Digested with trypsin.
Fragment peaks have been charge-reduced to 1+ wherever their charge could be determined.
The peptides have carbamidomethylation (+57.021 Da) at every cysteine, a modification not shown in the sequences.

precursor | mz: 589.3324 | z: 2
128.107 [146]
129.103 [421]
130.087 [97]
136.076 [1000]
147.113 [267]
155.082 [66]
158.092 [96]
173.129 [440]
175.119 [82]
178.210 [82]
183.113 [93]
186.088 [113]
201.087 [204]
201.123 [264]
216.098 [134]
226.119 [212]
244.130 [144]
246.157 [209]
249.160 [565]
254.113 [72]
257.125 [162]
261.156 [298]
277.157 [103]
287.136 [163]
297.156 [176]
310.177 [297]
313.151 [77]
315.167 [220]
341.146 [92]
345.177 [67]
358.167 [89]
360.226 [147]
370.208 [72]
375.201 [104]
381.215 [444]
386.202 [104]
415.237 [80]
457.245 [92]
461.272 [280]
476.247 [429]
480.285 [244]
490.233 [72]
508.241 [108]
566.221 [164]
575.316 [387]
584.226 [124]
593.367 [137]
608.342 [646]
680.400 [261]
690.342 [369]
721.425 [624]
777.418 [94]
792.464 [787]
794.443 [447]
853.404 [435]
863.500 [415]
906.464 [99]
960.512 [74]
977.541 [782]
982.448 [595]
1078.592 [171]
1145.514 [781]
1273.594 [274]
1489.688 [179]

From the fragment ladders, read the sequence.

Converting the precursor at m/z 589.3324 (2+) to neutral mass gives 1176.650 Da.

The y ions, taken from the C-terminus, build up from water plus a proton (19.018):
y1 147.113: +128.095 = K
y2 261.156: +114.043 = N
y3 360.226: +99.070 = V
y4 461.272: +101.046 = T
y5 608.342: +147.070 = F
y6 721.425: +113.083 = L/I
y7 792.464: +71.039 = A
y8 863.500: +71.036 = A
y9 977.541: +114.041 = N
y10 1078.592: +101.051 = T
From the final y ion to the full peptide (MH+): 99.07 = V

The b ladder begins at 1.007 (a proton) and is read from the N-terminus:
b2 201.123: +200.116 = a gap, perhaps L/I + S, or T + V
b3 315.167: +114.044 = N
b4 386.202: +71.035 = A
b5 457.245: +71.043 = A

The peptide that matches is VTNAAIFTVNK, with a calculated mass of 1176.650 Da. The ladders do not distinguish L from I.

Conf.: near certain
Fragment annotation: y1-H2O = 129.103, y1-NH3 = 130.087, y1 = 147.113, a2 = 173.129, b2-H2O = 183.113, b2 = 201.123, y2-NH3 = 244.130, int. NAA = 257.125, y2 = 261.156, int. TNA = 287.136, b3-H2O = 297.156, b3 = 315.167, y3 = 360.226, int. NAAI = 370.208, b4 = 386.202, b5 = 457.245, y4 = 461.272, y5 = 608.342, y6 = 721.425, y7 = 792.464, y8 = 863.500, y9-NH3 = 960.512, y9 = 977.541, y10 = 1078.592